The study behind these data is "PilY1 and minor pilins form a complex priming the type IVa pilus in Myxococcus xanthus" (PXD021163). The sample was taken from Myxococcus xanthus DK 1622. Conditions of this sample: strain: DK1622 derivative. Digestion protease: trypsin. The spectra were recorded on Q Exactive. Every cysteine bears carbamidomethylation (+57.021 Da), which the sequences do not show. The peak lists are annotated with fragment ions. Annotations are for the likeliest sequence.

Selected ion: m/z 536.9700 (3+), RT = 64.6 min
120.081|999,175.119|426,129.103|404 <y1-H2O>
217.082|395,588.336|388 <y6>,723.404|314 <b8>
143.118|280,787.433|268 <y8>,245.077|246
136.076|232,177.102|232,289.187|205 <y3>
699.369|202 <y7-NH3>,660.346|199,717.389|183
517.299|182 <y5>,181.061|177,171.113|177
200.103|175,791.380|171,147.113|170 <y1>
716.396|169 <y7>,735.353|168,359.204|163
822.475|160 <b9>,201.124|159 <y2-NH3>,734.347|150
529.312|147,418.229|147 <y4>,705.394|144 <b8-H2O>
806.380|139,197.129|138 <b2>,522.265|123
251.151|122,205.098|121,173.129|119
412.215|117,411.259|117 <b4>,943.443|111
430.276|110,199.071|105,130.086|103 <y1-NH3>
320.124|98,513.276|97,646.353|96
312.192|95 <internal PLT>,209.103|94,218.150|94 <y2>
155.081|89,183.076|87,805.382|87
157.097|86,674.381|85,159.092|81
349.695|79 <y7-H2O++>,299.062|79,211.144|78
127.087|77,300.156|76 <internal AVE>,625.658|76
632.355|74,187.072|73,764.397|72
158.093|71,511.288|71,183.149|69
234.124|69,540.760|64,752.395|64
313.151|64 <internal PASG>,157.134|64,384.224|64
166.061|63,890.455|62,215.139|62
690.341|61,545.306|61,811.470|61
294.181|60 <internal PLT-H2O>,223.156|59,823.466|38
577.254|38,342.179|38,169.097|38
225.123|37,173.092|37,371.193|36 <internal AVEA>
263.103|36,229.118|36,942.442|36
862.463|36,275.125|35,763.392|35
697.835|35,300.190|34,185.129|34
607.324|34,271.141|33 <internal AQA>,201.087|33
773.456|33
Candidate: VPLTPASGVAQAVEAAK, probability 0.99
Chemical formula: C71H121N19O23
Precursor error: -0.1 ppm
Protein match: Methylmalonate-semialdehyde dehydrogenase (mmsA, Q1DG19)
Position in protein: 44-60
Protein's organism: Myxococcus xanthus
Observed mass: 1607.888 Da
Residues the ladder does not order: V1-P2, L3-T4, P5-G8
Likely interfering peptide: DELGFDAVVDHHAPDFAER, 4+, precursor 535.75. Ions: 175.119 y1; 245.077 b2; 522.265 y4; 734.347 y6; 805.382 y7; 942.442 y8